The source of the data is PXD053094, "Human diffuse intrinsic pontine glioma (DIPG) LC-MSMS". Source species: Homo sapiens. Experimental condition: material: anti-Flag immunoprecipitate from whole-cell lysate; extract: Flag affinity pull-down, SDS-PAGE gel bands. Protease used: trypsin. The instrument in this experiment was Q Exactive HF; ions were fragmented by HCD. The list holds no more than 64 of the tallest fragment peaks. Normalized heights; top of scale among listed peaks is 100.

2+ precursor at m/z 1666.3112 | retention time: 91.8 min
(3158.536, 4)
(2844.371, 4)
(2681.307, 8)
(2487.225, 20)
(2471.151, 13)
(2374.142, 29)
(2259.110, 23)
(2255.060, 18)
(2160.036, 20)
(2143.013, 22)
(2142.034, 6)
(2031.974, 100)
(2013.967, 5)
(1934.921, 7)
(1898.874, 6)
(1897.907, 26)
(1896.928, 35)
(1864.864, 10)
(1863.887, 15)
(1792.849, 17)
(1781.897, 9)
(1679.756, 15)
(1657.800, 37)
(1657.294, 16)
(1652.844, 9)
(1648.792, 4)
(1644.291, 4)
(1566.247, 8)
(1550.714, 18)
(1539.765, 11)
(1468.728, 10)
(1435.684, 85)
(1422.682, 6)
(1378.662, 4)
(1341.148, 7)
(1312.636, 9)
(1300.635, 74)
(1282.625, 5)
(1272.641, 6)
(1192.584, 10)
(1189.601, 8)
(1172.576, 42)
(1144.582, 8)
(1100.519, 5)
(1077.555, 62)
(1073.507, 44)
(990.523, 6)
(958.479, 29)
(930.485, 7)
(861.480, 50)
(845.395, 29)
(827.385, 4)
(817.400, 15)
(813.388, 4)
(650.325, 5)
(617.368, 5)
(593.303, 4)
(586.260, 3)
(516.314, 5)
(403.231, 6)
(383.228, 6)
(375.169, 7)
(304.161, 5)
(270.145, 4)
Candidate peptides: {"TVC(pam)IYGHLDVQPAALEDGWDSEPFTLVER": "90%"}
Mods: propionamide on C3 | Molecular formula: C149H223N37O48S | Precursor error: +6.3 ppm | Matched intensity: 92% | Cleavages seen: 25 of 28 | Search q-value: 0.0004 | Neutral mass: 3330.608 Da | Order not shown by the fragments: T1-V2, P23-F24, E28-R29
Marked peaks:
* 304.16 = y2+
* 375.17 = b3+
* 403.23 = y3+
* 516.31 = y4+
* 617.37 = y5+
* 817.40 = a7+
* 827.39 = b7-H2O+
* 845.40 = b7+
* 861.48 = y7+
* 930.49 = a8+
* 958.48 = b8+
* 990.52 = y8+
* 1073.51 = b9+
* 1077.56 = y9+
* 1144.58 = a10+
* 1172.58 = b10+
* 1192.58 = y10+
* 1272.64 = a11+
* 1282.63 = b11-H2O+
* 1300.64 = b11+
* 1312.64 = y23++
* 1341.15 = y24++
* 1378.66 = y11+
* 1422.68 = y25++
* 1435.68 = y12+
* 1468.73 = b13+
* 1539.77 = b14+
* 1550.71 = y13+
* 1566.25 = y27++
* 1652.84 = b15+
* 1657.29 = prec-H2O++
* 1657.80 = prec-NH3++
* 1679.76 = y14+
* 1781.90 = b16+
* 1792.85 = y15+
* 1863.89 = y16+
* 1896.93 = b17+
* 1934.92 = y17+
* 2013.97 = y18-H2O+
* 2031.97 = y18+
* 2142.03 = y19-H2O+
* 2143.01 = y19-NH3+
* 2160.04 = y19+
* 2255.06 = b20+
* 2259.11 = y20+
* 2374.14 = y21+
* 2471.15 = b22+
* 2487.23 = y22+
* 2681.31 = y24+
* 2844.37 = y25+